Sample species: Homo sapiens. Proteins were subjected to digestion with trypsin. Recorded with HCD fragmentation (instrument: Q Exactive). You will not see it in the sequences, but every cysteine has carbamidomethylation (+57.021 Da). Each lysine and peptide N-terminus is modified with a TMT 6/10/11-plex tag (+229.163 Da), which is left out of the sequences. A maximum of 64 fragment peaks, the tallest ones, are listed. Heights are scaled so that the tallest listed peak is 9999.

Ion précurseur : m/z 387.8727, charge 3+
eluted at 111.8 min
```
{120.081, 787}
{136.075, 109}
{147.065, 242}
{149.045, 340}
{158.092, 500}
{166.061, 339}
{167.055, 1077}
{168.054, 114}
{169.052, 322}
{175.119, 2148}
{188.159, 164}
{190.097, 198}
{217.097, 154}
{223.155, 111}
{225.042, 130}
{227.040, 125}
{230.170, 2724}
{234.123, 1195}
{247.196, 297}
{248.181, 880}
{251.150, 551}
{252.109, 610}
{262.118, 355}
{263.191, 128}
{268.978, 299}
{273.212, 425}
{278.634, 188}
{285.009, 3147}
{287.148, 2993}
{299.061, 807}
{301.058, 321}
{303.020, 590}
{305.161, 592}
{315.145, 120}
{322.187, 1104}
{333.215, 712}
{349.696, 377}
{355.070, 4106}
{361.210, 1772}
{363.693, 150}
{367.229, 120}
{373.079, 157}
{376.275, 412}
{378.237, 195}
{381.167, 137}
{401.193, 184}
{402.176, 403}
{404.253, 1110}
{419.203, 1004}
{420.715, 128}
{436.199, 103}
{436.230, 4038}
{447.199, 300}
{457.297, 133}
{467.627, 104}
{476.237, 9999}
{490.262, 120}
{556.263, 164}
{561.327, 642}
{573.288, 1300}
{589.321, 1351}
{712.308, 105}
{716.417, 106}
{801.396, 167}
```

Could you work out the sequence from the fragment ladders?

The 3+ precursor ion, m/z 387.8727, has neutral mass 1160.596 Da.

y series (read from the C-terminus; start 19.018, water plus a proton):
y1 175.119: +156.101 = R
y2 322.187: +147.068 = F
y3 436.230: +114.043 = N
y4 573.288: +137.058 = H
y6 801.396: +228.108 = a mass that would fit D + L/I, or E + V, or M + P
Whole peptide (MH+) minus the last y ion: 360.21 = M with the terminal +229.16

Reading from the N-terminal end, the b series starts at a proton (1.007):
b1 361.210: +360.203 = M with the terminal +229.16
b2 476.237: +115.027 = D
b3 589.321: +113.084 = L/I

Peptide matched to the spectrum: MDLHNFR, computed mass 1160.596 Da. These steps cannot tell L from I.

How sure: 99%
Annotation: 175.119 y1, 322.187 y2, 436.230 y3, 573.288 y4, 287.148 y4(2+), 801.396 y6, 361.210 b1, 476.237 b2, 589.321 b3, 363.693 b4(2+), 420.715 b5(2+), 158.092 y1-NH3, 305.161 y2-NH3, 419.203 y3-NH3, 556.263 y4-NH3, 278.634 y4-NH3(2+), 333.215 a1, 561.327 a3, 223.155 int LH-CO, 234.123 int NF-CO, 251.150 int LH, 252.109 int HN, 262.118 int NF, 120.081 imm(F), 230.170 whole tag